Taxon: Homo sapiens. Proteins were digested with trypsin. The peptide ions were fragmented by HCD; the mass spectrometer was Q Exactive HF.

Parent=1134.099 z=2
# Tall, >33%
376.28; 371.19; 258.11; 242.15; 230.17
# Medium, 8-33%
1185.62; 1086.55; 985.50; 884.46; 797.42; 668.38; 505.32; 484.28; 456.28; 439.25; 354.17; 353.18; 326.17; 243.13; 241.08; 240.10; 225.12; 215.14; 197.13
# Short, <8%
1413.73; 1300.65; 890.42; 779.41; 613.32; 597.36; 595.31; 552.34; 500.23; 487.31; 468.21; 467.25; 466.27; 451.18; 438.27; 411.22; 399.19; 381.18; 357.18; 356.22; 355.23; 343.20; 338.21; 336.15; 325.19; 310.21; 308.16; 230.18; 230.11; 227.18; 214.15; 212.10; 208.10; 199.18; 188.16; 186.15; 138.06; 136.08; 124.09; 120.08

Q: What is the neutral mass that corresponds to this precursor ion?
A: 2266.183 Da. Working: subtract the proton mass 1.00728 from the m/z, then multiply by 2.

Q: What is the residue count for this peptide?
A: 17 residues in total.

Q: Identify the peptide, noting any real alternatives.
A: IQEIIEQLDVTTSEYEK(+229.16)
Reliability: 0.99
Alternative assignments: none close

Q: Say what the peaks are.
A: 136.08 is Imm-Y; 199.18 is internal-II-CO; 214.15 is a2+; 215.14 is internal-EI-CO; 225.12 is b2-NH3+; 227.18 is internal-II; 230.11 is internal-QE-CO; 230.17 is whole tag; 240.10 is internal-QE-H2O; 242.15 is b2+; 243.13 is internal-EI; 258.11 is internal-QE; 338.21 is internal-EII-H2O; 343.20 is a3+; 353.18 is b3-H2O+; 354.17 is b3-NH3+; 356.22 is internal-EII; 357.18 is internal-QLD; 371.19 is b3+; 376.28 is y1+; 456.28 is a4+; 466.27 is b4-H2O+; 467.25 is b4-NH3+; 484.28 is b4+; 487.31 is y2-H2O+; 505.32 is y2+; 597.36 is b5+; 668.38 is y3+; 779.41 is y4-H2O+; 797.42 is y4+; 884.46 is y5+; 985.50 is y6+; 1086.55 is y7+; 1185.62 is y8+; 1300.65 is y9+; 1413.73 is y10+

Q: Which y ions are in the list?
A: y1, y2, y3, y4, y5, y6, y7, y8, y9 and y10.

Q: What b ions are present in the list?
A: b2, b3, b4 and b5.

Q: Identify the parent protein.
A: 60 kDa heat shock protein, mitochondrial (HSPD1, P10809), residues 371 to 387.